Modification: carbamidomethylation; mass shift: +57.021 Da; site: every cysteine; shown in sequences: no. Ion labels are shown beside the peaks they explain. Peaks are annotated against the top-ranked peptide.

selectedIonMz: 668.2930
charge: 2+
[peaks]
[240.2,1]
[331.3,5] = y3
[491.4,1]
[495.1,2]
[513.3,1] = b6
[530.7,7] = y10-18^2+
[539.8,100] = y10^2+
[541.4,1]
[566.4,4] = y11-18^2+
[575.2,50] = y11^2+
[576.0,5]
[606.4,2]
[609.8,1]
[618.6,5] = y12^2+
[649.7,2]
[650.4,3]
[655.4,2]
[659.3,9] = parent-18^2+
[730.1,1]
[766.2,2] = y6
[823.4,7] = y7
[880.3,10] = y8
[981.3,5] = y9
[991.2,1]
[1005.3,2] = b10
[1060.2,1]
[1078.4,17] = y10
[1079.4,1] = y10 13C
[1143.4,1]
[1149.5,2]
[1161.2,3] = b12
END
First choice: VSAPTGGCCDGVR (confident)
Modifications: only the fixed ones
Precursor mass error: +0.5 ppm
Intensity explained: 90%
Backbone bonds with an ion: 9 of 12
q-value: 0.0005
Order taken from the database: C8-D10, G11-V12

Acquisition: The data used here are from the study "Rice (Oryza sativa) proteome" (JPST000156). The sample analysed here came from Oryza sativa. Sample details: material: undifferentiated cultured cells; extract: tryptic digest; fraction: SCX fraction 1. Digested with trypsin. For these measurements the instrument was LTQ Orbitrap. Fragment masses are of low resolution, good to about 0.5 m/z.